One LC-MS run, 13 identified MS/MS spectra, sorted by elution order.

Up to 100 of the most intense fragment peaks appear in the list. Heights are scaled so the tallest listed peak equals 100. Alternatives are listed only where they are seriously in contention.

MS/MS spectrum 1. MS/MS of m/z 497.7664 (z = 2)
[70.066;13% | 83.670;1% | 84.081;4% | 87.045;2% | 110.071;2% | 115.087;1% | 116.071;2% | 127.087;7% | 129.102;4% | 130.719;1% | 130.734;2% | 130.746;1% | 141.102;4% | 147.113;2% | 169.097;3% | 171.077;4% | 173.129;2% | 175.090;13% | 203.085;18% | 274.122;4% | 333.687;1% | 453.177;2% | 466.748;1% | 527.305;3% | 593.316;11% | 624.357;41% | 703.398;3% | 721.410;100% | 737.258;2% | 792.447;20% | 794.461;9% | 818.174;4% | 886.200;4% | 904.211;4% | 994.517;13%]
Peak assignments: 147.11 is y1 +K, 527.31 is y4 +SHR, 624.36 is y5 +P, 721.41 is y6 +P, 792.45 is y7 +A, 203.09 is b2 +AM, 274.12 is b3 +A, 129.10 is y1-H2O, 703.40 is y6-H2O, 175.09 is a2, 141.10 is internal AP-CO, 169.10 is internal AP, 70.07 is P immonium, 84.08 is K-NH3 immonium, 110.07 is H immonium
First choice: AMAPPSHRK
Probability correct: 0.99
Modified residues: none
Molecular formula: C42H71N15O11S
Intensity explained: 76%
Bond coverage: 5 of 8
Protein's organism: Homo sapiens
Observed mass: 993.518 Da
Residues the ladder does not order: A1-M2, S6-R8

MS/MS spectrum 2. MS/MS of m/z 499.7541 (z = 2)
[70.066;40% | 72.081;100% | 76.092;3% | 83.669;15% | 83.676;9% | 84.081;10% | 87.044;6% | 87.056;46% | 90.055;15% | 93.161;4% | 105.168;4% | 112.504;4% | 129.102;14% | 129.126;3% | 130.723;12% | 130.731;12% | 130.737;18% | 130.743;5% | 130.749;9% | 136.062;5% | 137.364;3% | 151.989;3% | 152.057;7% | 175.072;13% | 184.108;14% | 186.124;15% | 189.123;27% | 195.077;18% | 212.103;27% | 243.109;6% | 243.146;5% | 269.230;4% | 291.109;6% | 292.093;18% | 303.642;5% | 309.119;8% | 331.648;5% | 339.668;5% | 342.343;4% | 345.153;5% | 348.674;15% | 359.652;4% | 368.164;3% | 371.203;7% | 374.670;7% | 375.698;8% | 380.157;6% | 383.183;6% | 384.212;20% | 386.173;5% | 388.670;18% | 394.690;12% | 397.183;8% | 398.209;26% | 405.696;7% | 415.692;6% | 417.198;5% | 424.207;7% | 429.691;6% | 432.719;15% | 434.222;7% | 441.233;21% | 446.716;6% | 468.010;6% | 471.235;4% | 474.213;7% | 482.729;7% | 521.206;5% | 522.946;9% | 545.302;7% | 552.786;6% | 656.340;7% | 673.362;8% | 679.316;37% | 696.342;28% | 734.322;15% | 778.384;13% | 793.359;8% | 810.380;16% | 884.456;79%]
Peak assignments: 90.06 is y1 +A, 189.12 is y2 +V, 545.30 is y5 +NKN, 673.36 is y6 +Q, 884.46 is y8 +PN, 212.10 is b2 +NP, 696.34 is b6, 348.67 is b6 2+, 810.38 is b7 +N, 405.70 is b7 2+, 656.34 is y6-NH3, 434.22 is y8-NH3 2+, 195.08 is b2-NH3, 309.12 is b3-NH3, 679.32 is b6-NH3, 339.67 is b6-H2O 2+, 793.36 is b7-NH3, 397.18 is b7-NH3 2+, 446.72 is b8-NH3 2+, 87.06 is a1, 184.11 is a2, 243.11 is internal NQ, 243.15 is internal NK, 371.20 is internal QNK, 70.07 is P immonium, 72.08 is V immonium, 84.08 is K-NH3 immonium
First choice: NPNQNKNVA
Probability correct: 0.98
Modified residues: none
Molecular formula: C40H67N15O15
Intensity explained: 55%
Bond coverage: 7 of 8
Protein's organism: Homo sapiens
Observed mass: 997.494 Da
Residues the ladder does not order: N5-K6

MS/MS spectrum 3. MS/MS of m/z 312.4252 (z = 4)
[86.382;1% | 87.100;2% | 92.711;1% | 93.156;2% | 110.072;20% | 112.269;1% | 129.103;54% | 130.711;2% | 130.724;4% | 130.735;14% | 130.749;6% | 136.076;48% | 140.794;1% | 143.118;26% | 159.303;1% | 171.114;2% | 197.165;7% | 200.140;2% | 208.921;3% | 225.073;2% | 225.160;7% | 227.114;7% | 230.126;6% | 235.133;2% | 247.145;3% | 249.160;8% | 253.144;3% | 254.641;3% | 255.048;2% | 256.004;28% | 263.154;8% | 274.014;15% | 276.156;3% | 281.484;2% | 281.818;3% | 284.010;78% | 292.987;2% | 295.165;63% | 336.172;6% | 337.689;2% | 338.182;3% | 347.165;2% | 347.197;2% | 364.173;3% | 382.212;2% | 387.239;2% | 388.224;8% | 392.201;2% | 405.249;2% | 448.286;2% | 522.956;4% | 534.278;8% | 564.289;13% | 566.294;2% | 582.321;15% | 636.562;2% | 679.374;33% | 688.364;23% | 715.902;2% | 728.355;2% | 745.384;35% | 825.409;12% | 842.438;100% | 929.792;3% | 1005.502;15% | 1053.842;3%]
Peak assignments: 338.18 is y2 +RY, 276.16 is y4 2+ +GR, 688.36 is y5 +H, 230.13 is y5 3+, 745.38 is y6 +G, 842.44 is y7 +P, 281.48 is y7 3+, 1005.50 is y8 +Y, 405.25 is b3 +KIY, 534.28 is y4-NH3, 336.17 is y5-NH3 2+, 728.36 is y6-NH3, 825.41 is y7-NH3, 225.16 is b2-NH3, 387.24 is b3-H2O, 388.22 is b3-NH3, 110.07 is H immonium, 136.08 is Y immonium
First choice: KIYPGHGRRY
Probability correct: 0.99
Modified residues: none
Molecular formula: C57H87N19O13
Intensity explained: 40%
Bond coverage: 6 of 9
Protein's organism: Homo sapiens
Observed mass: 1245.672 Da
Residues the ladder does not order: K1-I2, G7-R8, R9-Y10

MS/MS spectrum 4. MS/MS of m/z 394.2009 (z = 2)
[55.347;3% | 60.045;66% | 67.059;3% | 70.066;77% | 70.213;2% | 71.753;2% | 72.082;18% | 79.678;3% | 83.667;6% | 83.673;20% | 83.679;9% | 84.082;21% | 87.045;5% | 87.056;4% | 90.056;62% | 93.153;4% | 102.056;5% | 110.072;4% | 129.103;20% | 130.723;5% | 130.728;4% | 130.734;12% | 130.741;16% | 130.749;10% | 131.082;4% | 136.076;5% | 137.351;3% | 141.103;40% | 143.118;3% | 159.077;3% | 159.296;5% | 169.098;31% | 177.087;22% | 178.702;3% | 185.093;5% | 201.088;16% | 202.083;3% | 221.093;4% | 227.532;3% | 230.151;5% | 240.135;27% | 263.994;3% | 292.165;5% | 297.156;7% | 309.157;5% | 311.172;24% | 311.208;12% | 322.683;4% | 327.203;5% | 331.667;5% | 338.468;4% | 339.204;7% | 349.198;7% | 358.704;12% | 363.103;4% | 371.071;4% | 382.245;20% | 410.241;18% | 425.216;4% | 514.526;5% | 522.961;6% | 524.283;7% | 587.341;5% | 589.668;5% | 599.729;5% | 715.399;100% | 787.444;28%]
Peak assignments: 90.06 is y1 +A, 177.09 is y2 +S, 169.10 is b2 +AP, 240.14 is b3 +A, 311.17 is b4 +A, 410.24 is b5 +V, 524.28 is b6 +N, 159.08 is y2-H2O, 141.10 is a2, 382.25 is a5, 339.20 is internal PAAV, 60.05 is S immonium, 70.07 is P immonium, 72.08 is V immonium, 87.06 is N immonium
First choice: APAAVNSSA
Probability correct: 0.99
Modified residues: none
Molecular formula: C32H54N10O13
Intensity explained: 49%
Bond coverage: 7 of 8
Protein's organism: Homo sapiens
Observed mass: 786.387 Da
Residues the ladder does not order: A1-P2

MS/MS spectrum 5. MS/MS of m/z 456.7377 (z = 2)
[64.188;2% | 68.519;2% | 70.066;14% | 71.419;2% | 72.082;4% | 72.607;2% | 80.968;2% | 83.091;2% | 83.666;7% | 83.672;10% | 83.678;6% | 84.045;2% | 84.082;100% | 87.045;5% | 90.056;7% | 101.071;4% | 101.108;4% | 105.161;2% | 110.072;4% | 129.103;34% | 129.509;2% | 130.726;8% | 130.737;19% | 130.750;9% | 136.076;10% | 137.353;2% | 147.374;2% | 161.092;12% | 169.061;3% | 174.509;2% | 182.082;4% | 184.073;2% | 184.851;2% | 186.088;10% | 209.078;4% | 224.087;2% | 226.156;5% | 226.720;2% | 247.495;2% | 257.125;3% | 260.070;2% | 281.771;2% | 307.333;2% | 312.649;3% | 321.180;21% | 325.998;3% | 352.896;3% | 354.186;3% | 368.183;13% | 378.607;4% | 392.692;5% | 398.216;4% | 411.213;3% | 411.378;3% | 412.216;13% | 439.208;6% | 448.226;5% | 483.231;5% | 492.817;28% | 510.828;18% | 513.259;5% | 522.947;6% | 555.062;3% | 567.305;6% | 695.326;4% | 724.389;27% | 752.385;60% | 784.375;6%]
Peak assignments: 90.06 is y1 +A, 161.09 is y2 +A, 483.23 is y5 +HGQ, 784.38 is y8 +PGF, 392.69 is y8 2+, 226.16 is b2 +KP, 567.31 is b5 +GFH, 752.39 is b7 +GQ, 412.22 is b8 2+ +A, 368.18 is b7-NH3 2+, 101.11 is a1, 724.39 is a7, 448.23 is precursor-NH3 2+, 257.13 is internal GQA, 439.21 is internal PGFH, 70.07 is P immonium, 84.05 is Q-NH3 immonium, 84.08 is K-NH3 immonium, 101.07 is Q immonium, 110.07 is H immonium
First choice: KPGFHGQAA
Probability correct: 0.99
Modified residues: none
Molecular formula: C41H61N13O11
Intensity explained: 52%
Bond coverage: 6 of 8
Protein's organism: Homo sapiens
Observed mass: 911.461 Da
Residues the ladder does not order: G3-F4, G6-Q7

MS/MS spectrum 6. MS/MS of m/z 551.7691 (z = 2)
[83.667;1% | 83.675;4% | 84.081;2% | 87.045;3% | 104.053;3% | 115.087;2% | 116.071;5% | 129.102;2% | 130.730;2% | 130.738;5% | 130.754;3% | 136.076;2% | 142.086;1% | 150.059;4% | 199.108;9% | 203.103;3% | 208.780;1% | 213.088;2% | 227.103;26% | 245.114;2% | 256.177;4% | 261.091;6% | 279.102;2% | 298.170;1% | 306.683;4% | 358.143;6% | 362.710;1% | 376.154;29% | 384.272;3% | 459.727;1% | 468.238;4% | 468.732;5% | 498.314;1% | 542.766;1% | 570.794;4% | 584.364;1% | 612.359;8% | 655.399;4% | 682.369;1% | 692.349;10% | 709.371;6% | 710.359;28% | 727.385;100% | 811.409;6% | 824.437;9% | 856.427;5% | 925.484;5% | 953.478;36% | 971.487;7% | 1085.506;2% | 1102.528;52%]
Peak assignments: 150.06 is y1 +M, 279.10 is y2 +E, 376.15 is y3 +P, 256.18 is b2 +RV, 384.27 is b3 +K, 498.31 is b4 +N, 612.36 is b5 +N, 306.68 is b5 2+, 727.39 is b6 +D, 824.44 is b7 +P, 953.48 is b8 +E, 261.09 is y2-H2O, 358.14 is y3-H2O, 298.17 is b5-NH3 2+, 709.37 is b6-H2O, 710.36 is b6-NH3, 468.24 is b8-H2O 2+, 468.73 is b8-NH3 2+, 584.36 is a5, 925.48 is a8, 542.77 is precursor-H2O 2+, 1102.53 is precursor, 199.11 is internal PE-CO, 213.09 is internal DP, 227.10 is internal PE, 84.08 is K-NH3 immonium, 104.05 is M immonium
First choice: RVKNNDPEM
Probability correct: 0.99
Modified residues: none
Molecular formula: C44H75N15O16S
Intensity explained: 82%
Bond coverage: 7 of 8
Protein's organism: Homo sapiens
Observed mass: 1101.524 Da
Residues the ladder does not order: R1-V2

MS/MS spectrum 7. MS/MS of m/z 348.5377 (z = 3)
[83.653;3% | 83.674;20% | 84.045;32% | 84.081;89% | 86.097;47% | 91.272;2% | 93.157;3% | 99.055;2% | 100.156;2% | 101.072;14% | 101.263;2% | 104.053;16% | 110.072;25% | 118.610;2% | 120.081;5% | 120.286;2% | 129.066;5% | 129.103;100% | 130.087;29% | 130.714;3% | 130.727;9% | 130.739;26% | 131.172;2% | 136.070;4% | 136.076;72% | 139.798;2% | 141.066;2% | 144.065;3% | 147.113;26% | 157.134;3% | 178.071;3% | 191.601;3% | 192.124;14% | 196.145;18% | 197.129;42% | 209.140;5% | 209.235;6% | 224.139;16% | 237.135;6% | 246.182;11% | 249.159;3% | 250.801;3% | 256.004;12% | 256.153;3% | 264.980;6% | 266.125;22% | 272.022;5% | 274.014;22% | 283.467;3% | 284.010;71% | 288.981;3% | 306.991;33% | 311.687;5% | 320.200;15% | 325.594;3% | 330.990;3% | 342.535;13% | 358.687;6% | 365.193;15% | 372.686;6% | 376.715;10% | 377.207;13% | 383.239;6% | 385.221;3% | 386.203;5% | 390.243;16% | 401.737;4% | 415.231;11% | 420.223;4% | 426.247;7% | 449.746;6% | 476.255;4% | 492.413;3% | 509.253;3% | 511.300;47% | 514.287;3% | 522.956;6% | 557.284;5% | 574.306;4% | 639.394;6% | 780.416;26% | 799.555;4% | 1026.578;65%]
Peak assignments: 147.11 is y1 +K, 246.18 is y2 +V, 383.24 is y3 +H, 192.12 is y3 2+, 511.30 is y5 +GA, 256.15 is y5 2+, 639.39 is y6 +K, 320.20 is y6 2+, 401.74 is y7 2+ +Y, 129.10 is y1-H2O, 130.09 is y1-NH3, 311.69 is y6-NH3 2+, 224.14 is b2-H2O, 780.42 is b7-H2O, 101.07 is a1, 342.54 is precursor-H2O 3+, 266.13 is internal GAH, 365.19 is internal GAHV, 420.22 is internal YKGA, 84.05 is Q-NH3 immonium, 84.08 is K-NH3 immonium, 86.10 is L/I immonium, 110.07 is H immonium, 136.08 is Y immonium
First choice: QLYKGAHVK
Probability correct: 0.99
Modified residues: none
Molecular formula: C48H78N14O12
Intensity explained: 54%
Bond coverage: 6 of 8
Protein's organism: Homo sapiens
Observed mass: 1042.591 Da
Residues the ladder does not order: Q1-L2, G5-A6

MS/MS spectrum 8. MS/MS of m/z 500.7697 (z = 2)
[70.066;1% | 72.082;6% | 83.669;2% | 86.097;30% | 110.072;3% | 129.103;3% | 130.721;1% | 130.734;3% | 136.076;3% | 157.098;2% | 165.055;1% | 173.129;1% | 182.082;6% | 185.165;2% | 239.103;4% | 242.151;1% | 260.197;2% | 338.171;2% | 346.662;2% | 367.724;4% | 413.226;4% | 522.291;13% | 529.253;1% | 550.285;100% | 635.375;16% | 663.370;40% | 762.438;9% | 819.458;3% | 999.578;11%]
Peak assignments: 182.08 is y1 +Y, 239.10 is y2 +G, 338.17 is y3 +V, 413.23 is b4, 550.29 is b5 +H, 663.37 is b6 +I, 762.44 is b7 +V, 819.46 is b8 +G, 522.29 is a5, 635.38 is a6, 129.10 is internal VG-CO, 157.10 is internal VG, 72.08 is V immonium, 86.10 is L/I immonium, 110.07 is H immonium, 136.08 is Y immonium
First choice: RQGAHIVGY
Probability correct: 0.99
Modified residues: none
Molecular formula: C44H69N15O12
Intensity explained: 88%
Bond coverage: 5 of 8
Protein's organism: Homo sapiens
Observed mass: 999.525 Da
Residues the ladder does not order: R1-A4

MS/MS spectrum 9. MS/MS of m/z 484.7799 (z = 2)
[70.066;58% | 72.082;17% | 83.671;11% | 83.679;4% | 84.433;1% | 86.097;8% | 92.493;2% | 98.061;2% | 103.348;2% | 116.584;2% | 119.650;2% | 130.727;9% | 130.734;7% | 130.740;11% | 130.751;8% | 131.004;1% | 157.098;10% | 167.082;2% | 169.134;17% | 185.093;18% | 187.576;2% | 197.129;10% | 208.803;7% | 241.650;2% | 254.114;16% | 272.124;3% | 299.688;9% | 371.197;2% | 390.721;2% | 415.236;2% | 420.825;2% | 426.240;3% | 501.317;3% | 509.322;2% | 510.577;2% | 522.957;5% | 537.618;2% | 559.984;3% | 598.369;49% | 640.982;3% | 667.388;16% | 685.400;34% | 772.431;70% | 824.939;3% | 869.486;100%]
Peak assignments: 501.32 is y4, 598.37 is y5 +P, 299.69 is y5 2+, 685.40 is y6 +S, 772.43 is y7 +S, 869.49 is y8 +P, 197.13 is b2 +VP, 371.20 is b4 +SS, 667.39 is y6-H2O, 426.24 is y8-H2O 2+, 169.13 is a2, 157.10 is internal PS-CO, 167.08 is internal PS-H2O, 185.09 is internal PS, 254.11 is internal PSS-H2O, 272.12 is internal PSS, 70.07 is P immonium, 72.08 is V immonium
First choice: VPSSPPTKR
Probability correct: 0.99
Modified residues: none
Molecular formula: C42H73N13O13
Intensity explained: 80%
Bond coverage: 5 of 8
Protein's organism: Homo sapiens
Observed mass: 967.545 Da
Residues the ladder does not order: P6-R9

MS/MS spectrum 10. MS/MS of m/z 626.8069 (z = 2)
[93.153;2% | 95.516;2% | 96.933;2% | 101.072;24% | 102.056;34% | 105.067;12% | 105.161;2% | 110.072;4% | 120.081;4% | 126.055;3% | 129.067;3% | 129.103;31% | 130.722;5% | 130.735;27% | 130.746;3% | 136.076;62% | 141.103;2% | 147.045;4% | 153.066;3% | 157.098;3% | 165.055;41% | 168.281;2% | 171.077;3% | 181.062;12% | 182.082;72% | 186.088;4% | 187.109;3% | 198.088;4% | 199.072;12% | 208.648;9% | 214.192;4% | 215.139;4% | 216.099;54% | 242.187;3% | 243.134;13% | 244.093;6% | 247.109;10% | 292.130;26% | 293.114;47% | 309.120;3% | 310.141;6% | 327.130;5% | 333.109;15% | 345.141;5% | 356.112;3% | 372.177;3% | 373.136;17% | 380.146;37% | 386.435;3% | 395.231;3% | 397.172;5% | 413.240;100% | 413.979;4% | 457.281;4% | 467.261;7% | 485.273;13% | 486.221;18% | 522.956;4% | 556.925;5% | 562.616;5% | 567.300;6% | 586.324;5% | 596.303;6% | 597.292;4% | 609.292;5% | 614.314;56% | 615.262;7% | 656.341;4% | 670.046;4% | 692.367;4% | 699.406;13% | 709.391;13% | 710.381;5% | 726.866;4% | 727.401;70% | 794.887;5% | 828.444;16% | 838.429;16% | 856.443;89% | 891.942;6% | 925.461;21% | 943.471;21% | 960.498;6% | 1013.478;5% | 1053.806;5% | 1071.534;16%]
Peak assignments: 182.08 is y1 +Y, 310.14 is y2 +Q, 397.17 is y3 +S, 242.19 is b2 +KI, 485.27 is b4 +NE, 614.31 is b5 +E, 727.40 is b6 +L, 856.44 is b7 +E, 943.47 is b8 +S, 1071.53 is b9 +Q, 292.13 is y2-H2O, 293.11 is y2-NH3, 380.15 is y3-NH3, 467.26 is b4-H2O, 596.30 is b5-H2O, 597.29 is b5-NH3, 709.39 is b6-H2O, 838.43 is b7-H2O, 925.46 is b8-H2O, 214.19 is a2, 457.28 is a4, 586.32 is a5, 699.41 is a6, 828.44 is a7, 198.09 is internal SQ-H2O, 215.14 is internal EL-CO, 216.10 is internal SQ, 243.13 is internal EL, 244.09 is internal NE, 327.13 is internal ESQ-H2O, 345.14 is internal ESQ, 372.18 is internal EEL, 373.14 is internal NEE, 486.22 is internal INEE, 101.07 is Q immonium, 102.06 is E immonium, 136.08 is Y immonium
First choice: KINEELESQY
Probability correct: 0.99
Modified residues: none
Molecular formula: C54H85N13O21
Intensity explained: 66%
Bond coverage: 7 of 9
Protein's organism: Homo sapiens
Observed mass: 1251.599 Da
Residues the ladder does not order: K1-I2, N3-E4

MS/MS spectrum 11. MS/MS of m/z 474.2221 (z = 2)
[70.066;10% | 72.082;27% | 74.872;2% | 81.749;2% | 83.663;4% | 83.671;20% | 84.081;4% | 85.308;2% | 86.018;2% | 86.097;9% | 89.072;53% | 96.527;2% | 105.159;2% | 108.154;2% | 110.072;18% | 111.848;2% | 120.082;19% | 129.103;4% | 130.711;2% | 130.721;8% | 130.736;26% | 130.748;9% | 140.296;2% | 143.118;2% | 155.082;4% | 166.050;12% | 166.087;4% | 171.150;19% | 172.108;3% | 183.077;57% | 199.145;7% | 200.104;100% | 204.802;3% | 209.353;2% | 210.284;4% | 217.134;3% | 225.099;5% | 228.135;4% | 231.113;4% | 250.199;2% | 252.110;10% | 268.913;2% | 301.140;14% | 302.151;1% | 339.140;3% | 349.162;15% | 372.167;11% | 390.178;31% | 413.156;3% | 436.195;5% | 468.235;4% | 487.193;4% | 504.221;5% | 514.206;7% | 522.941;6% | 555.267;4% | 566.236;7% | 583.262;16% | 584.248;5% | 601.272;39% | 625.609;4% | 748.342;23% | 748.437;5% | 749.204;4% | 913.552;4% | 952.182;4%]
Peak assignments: 166.09 is y1 +F, 390.18 is y3 +HS, 504.22 is y4 +N, 601.27 is y5 +P, 301.14 is y5 2+, 748.34 is y6 +F, 200.10 is b2 +AQ, 372.17 is y3-H2O, 487.19 is y4-NH3, 583.26 is y5-H2O, 584.25 is y5-NH3, 183.08 is b2-NH3, 172.11 is a2, 225.10 is internal HS, 252.11 is internal NH, 339.14 is internal NHS, 349.16 is internal PNH, 436.20 is internal PNHS, 70.07 is P immonium, 110.07 is H immonium, 120.08 is F immonium
First choice: AQFPNHSF
Probability correct: 0.99
Modified residues: none
Molecular formula: C44H58N12O12
Intensity explained: 56%
Bond coverage: 5 of 7
Protein's organism: Homo sapiens
Observed mass: 946.430 Da
Residues the ladder does not order: A1-Q2, H6-S7

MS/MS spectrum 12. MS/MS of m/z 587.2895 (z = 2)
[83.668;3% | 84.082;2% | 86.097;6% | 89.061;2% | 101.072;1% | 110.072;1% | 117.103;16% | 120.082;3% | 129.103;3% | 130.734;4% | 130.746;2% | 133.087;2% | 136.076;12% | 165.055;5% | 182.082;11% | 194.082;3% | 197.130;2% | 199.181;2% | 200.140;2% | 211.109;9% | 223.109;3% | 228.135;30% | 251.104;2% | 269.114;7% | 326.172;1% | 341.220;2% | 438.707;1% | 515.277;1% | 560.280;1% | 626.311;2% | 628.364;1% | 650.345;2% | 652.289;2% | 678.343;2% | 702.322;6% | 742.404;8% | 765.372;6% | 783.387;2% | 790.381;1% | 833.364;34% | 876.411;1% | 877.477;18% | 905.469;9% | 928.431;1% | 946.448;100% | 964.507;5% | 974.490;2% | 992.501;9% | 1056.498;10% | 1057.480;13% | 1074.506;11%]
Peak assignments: 182.08 is y1 +Y, 269.11 is y2 +S, 702.32 is y5 +RNY, 833.36 is y6 +M, 946.45 is y7 +I, 1074.51 is y8 +Q, 228.14 is b2 +VQ, 341.22 is b3 +I, 628.36 is b5 +MR, 742.40 is b6 +N, 905.47 is b7 +Y, 992.50 is b8 +S, 251.10 is y2-H2O, 928.43 is y7-H2O, 1056.50 is y8-H2O, 1057.48 is y8-NH3, 211.11 is b2-NH3, 974.49 is b8-H2O, 200.14 is a2, 877.48 is a7, 964.51 is a8, 515.28 is internal IMRN, 86.10 is L/I immonium, 101.07 is Q immonium, 136.08 is Y immonium
First choice: VQIMRNYSY
Probability correct: 0.99
Modified residues: none
Molecular formula: C52H80N14O15S
Intensity explained: 81%
Bond coverage: 8 of 8
Protein's organism: Homo sapiens
Observed mass: 1172.564 Da
Residues the ladder does not order: none

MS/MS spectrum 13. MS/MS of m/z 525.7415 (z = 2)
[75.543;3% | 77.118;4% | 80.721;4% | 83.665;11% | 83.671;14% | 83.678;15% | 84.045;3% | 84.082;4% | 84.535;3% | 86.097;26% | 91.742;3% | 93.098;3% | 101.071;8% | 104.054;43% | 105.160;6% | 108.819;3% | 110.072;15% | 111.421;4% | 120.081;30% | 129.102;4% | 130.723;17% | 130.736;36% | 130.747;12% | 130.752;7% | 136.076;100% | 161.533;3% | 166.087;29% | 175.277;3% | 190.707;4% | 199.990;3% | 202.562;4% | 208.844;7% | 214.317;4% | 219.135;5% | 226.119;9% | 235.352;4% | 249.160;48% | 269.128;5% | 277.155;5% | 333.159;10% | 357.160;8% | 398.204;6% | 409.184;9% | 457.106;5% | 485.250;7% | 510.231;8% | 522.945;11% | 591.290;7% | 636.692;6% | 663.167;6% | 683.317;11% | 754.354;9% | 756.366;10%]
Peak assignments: 166.09 is y1 +F, 226.12 is b2 +PQ, 357.16 is b3 +M, 683.32 is b6 +PTQ, 754.35 is b7 +A, 398.20 is internal PTQA, 84.05 is Q-NH3 immonium, 101.07 is Q immonium, 104.05 is M immonium, 120.08 is F immonium
First choice: PQMPTQAMF
Probability correct: 0.98
Modified residues: none
Molecular formula: C46H71N11O13S2
Intensity explained: 25%
Bond coverage: 5 of 8
Protein's organism: Homo sapiens
Observed mass: 1049.468 Da
Residues the ladder does not order: P1-Q2, P4-Q6

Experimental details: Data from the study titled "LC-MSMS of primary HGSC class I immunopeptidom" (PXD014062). The sample derives from Homo sapiens. Conditions of this sample: material: ovarian tumor tissue; clinical group: high-grade serous ovarian carcinoma; extract: MHC class I immunoprecipitated peptides (W6/32). No digest: the peptides were measured without adding a protease. Acquired on Q Exactive HF.